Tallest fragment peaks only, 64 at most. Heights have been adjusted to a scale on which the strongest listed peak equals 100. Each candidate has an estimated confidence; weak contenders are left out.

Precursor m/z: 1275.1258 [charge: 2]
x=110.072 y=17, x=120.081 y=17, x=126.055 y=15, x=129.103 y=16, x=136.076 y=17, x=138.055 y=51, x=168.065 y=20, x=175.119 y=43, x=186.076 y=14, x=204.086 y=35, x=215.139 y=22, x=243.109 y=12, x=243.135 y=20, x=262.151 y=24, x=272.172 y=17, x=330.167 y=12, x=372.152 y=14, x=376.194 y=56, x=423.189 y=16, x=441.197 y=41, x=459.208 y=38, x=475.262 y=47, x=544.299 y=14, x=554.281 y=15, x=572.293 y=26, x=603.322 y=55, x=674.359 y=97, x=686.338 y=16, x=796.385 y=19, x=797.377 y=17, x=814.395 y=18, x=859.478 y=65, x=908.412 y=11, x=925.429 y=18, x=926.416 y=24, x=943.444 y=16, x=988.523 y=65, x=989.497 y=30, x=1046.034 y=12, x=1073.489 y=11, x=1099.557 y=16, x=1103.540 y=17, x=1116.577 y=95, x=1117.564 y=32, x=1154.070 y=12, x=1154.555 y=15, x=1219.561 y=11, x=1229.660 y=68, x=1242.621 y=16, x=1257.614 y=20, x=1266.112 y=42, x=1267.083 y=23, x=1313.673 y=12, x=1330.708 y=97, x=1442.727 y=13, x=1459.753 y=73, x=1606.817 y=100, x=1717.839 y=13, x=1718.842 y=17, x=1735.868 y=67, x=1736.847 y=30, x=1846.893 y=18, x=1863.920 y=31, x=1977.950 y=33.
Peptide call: ELTDLNQEFETLQEK(+57.02)AQVNSR - 0.90
Modified residues: carbamidomethylation on K15; Calculated mass: 2548.2405 Da; Precursor error: -1.4 ppm
Ion assignments:
x=110.072 y=17 n/a, x=120.081 y=17 F immonium, x=126.055 y=15 n/a, x=129.103 y=16 n/a, x=136.076 y=17 n/a, x=138.055 y=51 n/a, x=168.065 y=20 n/a, x=175.119 y=43 y1+, x=186.076 y=14 n/a, x=204.086 y=35 n/a, x=215.139 y=22 a2+, x=243.109 y=12 int NQ, x=243.135 y=20 b2+, x=262.151 y=24 y2+, x=272.172 y=17 n/a, x=330.167 y=12 int LTD, x=372.152 y=14 int NQE, x=376.194 y=56 y3+, x=423.189 y=16 n/a, x=441.197 y=41 b4-H2O+, x=459.208 y=38 b4+, x=475.262 y=47 y4+, x=544.299 y=14 a5+, x=554.281 y=15 b5-H2O+, x=572.293 y=26 b5+, x=603.322 y=55 y5+, x=674.359 y=97 y6+, x=686.338 y=16 b6+, x=796.385 y=19 b7-H2O+, x=797.377 y=17 b7-NH3+, x=814.395 y=18 b7+, x=859.478 y=65 y7+, x=908.412 y=11 n/a, x=925.429 y=18 b8-H2O+, x=926.416 y=24 b8-NH3+, x=943.444 y=16 b8+, x=988.523 y=65 y8+, x=989.497 y=30 y16++, x=1046.034 y=12 y17++, x=1073.489 y=11 b9-NH3+, x=1099.557 y=16 y9-NH3+, x=1103.540 y=17 y18++, x=1116.577 y=95 y9+, x=1117.564 y=32 n/a, x=1154.070 y=12 y19++, x=1154.555 y=15 n/a, x=1219.561 y=11 b10+, x=1229.660 y=68 y10+, x=1242.621 y=16 n/a, x=1257.614 y=20 n/a, x=1266.112 y=42 p-H2O++, x=1267.083 y=23 n/a, x=1313.673 y=12 y11-NH3+, x=1330.708 y=97 y11+, x=1442.727 y=13 y12-NH3+, x=1459.753 y=73 y12+, x=1606.817 y=100 y13+, x=1717.839 y=13 y14-H2O+, x=1718.842 y=17 y14-NH3+, x=1735.868 y=67 y14+, x=1736.847 y=30 n/a, x=1846.893 y=18 y15-NH3+, x=1863.920 y=31 y15+, x=1977.950 y=33 y16+.

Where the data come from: Sample: Homo sapiens. Recorded for this sample: material: integrin adhesion complexes from keratinocytes; time: 72 h culture; extract: DTBP-crosslinked integrin adhesion complex isolation, in-gel trypsin digestion. Proteins were subjected to digestion with trypsin. The measurements were made on Q Exactive HF.